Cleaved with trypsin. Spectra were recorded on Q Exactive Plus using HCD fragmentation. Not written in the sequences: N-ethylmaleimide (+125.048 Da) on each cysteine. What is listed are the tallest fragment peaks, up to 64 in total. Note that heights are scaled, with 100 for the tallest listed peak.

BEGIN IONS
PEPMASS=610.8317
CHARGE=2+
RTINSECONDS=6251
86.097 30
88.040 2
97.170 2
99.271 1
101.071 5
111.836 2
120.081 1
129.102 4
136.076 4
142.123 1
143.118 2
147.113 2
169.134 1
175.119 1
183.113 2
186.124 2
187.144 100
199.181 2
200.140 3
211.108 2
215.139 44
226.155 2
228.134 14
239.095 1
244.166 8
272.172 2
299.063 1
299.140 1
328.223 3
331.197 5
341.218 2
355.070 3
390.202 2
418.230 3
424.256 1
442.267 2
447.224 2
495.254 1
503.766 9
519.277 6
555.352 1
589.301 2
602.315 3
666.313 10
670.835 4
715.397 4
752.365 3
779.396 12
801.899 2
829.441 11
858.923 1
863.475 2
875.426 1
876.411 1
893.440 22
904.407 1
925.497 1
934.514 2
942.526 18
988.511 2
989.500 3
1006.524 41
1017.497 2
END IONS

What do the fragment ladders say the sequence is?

A neutral mass of 1219.649 Da follows from the precursor at m/z 610.8317 with charge 2+.

For the y series, read from the C-terminus and start from water plus a proton (19.018):
y1 147.113: +128.095 = K
y2 244.166: +97.053 = P
y3 331.197: +87.031 = S
y4 418.230: +87.033 = S
y5 519.277: +101.047 = T
y6 666.313: +147.036 = M(+15.99)
y7 779.396: +113.083 = L/I
y8 893.440: +114.044 = N
y9 1006.524: +113.084 = L/I
Difference between MH+ and the last y ion: 214.13 = a gap that could be L/I + T

Reading from the N-terminal end, the b series starts at a proton (1.007):
b2 215.139: +214.132 = a gap that could be L/I + T
b3 328.223: +113.084 = L/I
b4 442.267: +114.044 = N
b5 555.352: +113.085 = L/I

That gives [gap 214.132]LNLM[Oxidation]TSSPK; these steps do not settle the rest. Read L as L or I.

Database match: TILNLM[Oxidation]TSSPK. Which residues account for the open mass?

214.132: TI, 214.132 by calculation
Calculated mass 1219.648 Da; observed 1219.649 Da.

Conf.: 99%
What each peak is: 147.113 y1, 244.166 y2, 331.197 y3, 418.230 y4, 519.277 y5, 666.313 y6, 779.396 y7, 390.202 y7^2, 893.440 y8, 447.224 y8^2, 1006.524 y9, 503.766 y9^2, 215.139 b2, 328.223 b3, 442.267 b4, 555.352 b5, 129.102 y1-H2O, 226.155 y2-H2O, 715.397 y7-CH4SO, 829.441 y8-CH4SO, 875.426 y8-H2O, 876.411 y8-NH3, 942.526 y9-CH4SO, 988.511 y9-H2O, 989.500 y9-NH3, 495.254 y9-NH3^2, 424.256 b4-H2O, 187.144 a2, 602.315 p-NH3^2, 200.140 LN-CO internal, 228.134 LN internal, 341.218 ILN internal, 86.097 imm. L/I